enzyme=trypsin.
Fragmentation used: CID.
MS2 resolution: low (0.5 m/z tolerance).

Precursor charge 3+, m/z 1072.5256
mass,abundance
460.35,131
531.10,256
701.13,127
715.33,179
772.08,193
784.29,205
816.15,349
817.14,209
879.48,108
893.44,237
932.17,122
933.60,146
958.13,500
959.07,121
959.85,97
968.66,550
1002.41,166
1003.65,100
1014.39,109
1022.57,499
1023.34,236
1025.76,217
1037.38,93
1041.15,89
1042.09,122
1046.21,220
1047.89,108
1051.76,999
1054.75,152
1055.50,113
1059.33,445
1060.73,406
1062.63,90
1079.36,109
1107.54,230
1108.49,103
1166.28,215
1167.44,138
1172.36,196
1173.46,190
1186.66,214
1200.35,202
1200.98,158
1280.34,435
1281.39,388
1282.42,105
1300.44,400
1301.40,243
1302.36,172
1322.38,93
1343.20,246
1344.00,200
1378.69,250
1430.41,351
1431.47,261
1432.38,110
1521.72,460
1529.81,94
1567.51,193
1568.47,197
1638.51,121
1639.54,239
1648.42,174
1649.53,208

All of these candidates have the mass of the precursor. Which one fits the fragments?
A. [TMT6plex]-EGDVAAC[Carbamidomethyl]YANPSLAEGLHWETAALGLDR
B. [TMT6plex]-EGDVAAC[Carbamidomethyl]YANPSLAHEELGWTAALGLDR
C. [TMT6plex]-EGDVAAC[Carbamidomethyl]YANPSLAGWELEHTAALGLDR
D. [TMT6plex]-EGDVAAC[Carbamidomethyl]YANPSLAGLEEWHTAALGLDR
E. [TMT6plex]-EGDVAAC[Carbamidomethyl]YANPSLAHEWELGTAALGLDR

B
b and y ions that find a matching peak: 21 for A, 31 for B, 21 for C, 21 for D and 26 for E.

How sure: 0.99
Marked peaks: y7 (715.33), y8 (816.15), y9 (1002.41), y10 (1059.33), y11 (1172.36), y13 (1430.41), y14 (1567.51), y14²⁺ (784.29), y15 (1638.51), y18²⁺ (968.66), y19²⁺ (1025.76), y20²⁺ (1060.73), y25²⁺ (1343.20), b3 (531.10), b5 (701.13), b6 (772.08), b7 (932.17), b9 (1166.28), b10 (1280.34), b14 (1648.42), b15²⁺ (893.44), b16²⁺ (958.13), b17²⁺ (1022.57), b18²⁺ (1079.36), b19²⁺ (1107.54), b20²⁺ (1200.35), b23²⁺ (1322.38), b24²⁺ (1378.69), b27²⁺ (1521.72), y8 isotope (817.14), b9 isotope (1167.44), b10 isotope (1281.39), y13 isotope (1431.47), y14 isotope (1568.47), b14 isotope (1649.53)